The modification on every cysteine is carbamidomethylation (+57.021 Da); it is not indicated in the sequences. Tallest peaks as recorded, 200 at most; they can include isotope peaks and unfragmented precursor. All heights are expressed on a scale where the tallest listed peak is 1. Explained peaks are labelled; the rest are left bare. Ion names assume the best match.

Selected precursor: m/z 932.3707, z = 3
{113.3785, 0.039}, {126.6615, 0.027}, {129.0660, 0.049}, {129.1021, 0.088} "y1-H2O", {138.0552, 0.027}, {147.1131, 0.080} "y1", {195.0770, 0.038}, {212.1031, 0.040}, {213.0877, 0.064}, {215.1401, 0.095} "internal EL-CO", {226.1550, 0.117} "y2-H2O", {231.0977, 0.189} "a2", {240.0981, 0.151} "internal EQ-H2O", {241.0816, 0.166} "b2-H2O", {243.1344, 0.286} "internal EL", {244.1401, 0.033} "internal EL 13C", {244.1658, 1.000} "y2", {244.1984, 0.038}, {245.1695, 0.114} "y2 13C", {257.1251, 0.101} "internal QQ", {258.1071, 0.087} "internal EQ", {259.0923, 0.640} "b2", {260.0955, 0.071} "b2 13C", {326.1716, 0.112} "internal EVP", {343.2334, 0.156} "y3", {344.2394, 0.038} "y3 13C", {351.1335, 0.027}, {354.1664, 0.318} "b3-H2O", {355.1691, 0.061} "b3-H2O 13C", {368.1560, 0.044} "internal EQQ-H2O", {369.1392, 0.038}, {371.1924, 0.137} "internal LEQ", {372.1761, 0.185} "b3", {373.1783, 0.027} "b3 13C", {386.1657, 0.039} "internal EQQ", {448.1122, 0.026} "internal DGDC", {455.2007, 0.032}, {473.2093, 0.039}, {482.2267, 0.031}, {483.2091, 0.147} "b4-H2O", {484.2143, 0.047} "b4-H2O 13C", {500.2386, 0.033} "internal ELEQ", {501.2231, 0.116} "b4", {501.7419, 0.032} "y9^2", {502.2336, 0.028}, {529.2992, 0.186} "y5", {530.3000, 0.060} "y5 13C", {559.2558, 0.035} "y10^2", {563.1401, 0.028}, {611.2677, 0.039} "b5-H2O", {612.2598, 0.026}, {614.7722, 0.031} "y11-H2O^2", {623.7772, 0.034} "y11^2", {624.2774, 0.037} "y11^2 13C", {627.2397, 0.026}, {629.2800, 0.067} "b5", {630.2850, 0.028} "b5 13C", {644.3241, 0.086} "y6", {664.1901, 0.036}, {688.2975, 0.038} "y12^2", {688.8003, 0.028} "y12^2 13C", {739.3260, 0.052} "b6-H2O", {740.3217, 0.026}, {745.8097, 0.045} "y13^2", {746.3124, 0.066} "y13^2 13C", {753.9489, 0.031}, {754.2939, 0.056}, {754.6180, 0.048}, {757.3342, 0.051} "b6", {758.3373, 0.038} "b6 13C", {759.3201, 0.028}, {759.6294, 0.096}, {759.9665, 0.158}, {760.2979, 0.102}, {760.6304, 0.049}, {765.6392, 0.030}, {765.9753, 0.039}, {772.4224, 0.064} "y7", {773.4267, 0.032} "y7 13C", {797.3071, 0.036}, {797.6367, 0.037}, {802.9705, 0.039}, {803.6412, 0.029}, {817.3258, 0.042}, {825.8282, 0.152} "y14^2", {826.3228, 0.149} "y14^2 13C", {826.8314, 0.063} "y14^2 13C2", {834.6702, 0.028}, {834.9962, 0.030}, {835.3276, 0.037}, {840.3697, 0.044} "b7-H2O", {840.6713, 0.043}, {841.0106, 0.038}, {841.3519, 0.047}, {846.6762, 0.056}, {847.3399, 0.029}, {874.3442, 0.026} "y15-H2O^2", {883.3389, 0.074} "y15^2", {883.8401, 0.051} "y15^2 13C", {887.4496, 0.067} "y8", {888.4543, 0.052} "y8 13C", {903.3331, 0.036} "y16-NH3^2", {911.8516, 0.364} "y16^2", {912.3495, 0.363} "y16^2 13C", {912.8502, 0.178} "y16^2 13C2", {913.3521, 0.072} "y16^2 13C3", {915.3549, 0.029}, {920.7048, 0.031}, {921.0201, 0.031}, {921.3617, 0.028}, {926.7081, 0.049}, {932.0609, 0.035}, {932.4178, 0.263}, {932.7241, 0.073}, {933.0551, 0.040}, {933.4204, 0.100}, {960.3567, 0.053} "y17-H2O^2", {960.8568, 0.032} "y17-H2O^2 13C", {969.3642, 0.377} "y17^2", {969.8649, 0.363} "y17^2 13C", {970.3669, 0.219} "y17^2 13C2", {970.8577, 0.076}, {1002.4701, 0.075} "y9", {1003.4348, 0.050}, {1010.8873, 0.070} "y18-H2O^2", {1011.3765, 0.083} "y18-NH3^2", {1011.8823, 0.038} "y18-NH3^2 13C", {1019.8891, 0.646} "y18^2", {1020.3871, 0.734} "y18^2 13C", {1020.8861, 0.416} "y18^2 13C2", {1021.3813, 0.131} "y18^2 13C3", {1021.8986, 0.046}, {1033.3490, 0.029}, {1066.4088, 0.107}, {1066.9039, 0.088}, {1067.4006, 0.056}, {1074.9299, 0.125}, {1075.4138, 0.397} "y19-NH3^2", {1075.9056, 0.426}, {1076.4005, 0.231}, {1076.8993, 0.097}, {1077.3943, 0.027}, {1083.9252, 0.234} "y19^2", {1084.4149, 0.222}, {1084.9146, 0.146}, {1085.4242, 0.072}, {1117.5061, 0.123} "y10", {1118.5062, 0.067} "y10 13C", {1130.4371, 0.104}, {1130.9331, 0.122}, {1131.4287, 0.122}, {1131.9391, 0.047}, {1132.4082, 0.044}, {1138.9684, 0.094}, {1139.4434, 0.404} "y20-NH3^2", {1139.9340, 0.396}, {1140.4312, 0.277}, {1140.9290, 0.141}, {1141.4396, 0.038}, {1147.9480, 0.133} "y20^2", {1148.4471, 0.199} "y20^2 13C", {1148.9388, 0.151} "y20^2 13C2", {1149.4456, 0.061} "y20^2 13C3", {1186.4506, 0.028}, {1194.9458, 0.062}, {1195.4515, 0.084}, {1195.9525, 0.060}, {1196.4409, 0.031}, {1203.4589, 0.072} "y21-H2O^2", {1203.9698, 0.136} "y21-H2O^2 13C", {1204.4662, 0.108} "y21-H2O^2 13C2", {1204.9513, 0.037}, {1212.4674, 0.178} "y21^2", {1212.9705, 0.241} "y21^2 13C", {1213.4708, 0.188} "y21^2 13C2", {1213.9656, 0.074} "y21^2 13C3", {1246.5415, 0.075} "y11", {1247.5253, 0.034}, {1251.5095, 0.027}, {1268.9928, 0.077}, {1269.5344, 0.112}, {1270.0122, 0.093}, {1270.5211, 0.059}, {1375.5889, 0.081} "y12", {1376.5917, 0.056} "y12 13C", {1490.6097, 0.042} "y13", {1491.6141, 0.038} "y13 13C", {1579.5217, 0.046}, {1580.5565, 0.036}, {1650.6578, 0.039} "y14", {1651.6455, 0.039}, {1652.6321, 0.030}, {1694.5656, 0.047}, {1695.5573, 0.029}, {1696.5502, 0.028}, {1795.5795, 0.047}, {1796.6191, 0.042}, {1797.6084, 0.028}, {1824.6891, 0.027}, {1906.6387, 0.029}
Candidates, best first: {"EELEQQTDGDCDEEDDDKDGEVPK": "99%"}
Mods: only the fixed ones; Molecular formula: C109H167N29O55S; Calculated mass: 2794.0883 Da; Species: Mus musculus; Neutral mass: 2794.090 Da

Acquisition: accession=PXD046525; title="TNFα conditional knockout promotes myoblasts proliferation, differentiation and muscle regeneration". Sample source (organism): Mus musculus. Sample details: material: primary myoblasts; genotype: floxed control (Tnf flox); time: 2 days differentiation; extract: cytoplasmic protein fraction. The digest was prepared with trypsin. For these measurements the instrument was Orbitrap Exploris 480 and fragmentation was done by HCD.